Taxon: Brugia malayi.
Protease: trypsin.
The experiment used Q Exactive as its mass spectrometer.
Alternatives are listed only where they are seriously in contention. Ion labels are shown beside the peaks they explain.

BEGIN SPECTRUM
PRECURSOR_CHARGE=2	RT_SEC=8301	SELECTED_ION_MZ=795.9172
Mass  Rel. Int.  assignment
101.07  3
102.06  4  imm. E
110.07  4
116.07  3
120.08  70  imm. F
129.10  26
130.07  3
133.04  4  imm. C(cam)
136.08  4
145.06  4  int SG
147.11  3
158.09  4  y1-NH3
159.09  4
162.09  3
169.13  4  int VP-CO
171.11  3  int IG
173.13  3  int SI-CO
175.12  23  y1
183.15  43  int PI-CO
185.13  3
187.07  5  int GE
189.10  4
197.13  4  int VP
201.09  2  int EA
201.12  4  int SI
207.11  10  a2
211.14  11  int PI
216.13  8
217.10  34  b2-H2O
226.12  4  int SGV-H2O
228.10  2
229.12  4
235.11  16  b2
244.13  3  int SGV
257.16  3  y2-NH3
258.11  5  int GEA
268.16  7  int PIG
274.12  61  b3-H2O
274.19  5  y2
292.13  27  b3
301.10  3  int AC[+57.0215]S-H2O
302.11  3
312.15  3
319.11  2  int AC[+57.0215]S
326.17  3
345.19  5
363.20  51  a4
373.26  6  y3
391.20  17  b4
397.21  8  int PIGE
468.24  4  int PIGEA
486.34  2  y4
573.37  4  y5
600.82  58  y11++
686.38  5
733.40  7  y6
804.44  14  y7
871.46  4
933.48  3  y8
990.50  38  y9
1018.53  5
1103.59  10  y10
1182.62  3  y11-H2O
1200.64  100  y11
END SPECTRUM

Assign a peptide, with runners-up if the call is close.
FSGVPIGEAC[+57.0215]SIVVR
Estimated probability: 0.99
Alternatives: n/a

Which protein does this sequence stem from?
T-complex protein 1 subunit beta (bma-cct-2, A0A0K0IYP3), residues 356 to 370.